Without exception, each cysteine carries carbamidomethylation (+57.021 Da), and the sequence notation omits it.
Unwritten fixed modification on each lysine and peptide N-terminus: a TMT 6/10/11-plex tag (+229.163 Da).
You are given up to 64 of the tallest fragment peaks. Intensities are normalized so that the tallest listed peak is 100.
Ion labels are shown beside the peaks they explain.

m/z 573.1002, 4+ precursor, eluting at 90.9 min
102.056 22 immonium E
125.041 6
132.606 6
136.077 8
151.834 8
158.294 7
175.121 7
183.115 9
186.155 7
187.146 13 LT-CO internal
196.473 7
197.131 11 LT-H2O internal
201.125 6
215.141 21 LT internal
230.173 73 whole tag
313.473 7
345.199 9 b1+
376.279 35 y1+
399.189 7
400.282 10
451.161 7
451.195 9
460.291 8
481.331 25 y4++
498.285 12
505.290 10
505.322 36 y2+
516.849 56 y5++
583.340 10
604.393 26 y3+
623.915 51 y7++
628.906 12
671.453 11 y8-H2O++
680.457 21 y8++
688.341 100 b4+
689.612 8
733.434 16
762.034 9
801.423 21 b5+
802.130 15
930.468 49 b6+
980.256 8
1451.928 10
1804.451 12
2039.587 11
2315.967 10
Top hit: DIDDLELTLAKVEK (prob. 99%)
PTMs: only the fixed ones
Precursor mass error: +11.7 ppm
Observed mass: 2288.372 Da
Residues the ladder does not order: I2-D4, T8-L9

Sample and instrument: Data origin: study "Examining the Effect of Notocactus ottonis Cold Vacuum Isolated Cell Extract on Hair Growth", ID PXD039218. The proteins had been digested by trypsin. Spectra were recorded on Q Exactive using HCD fragmentation.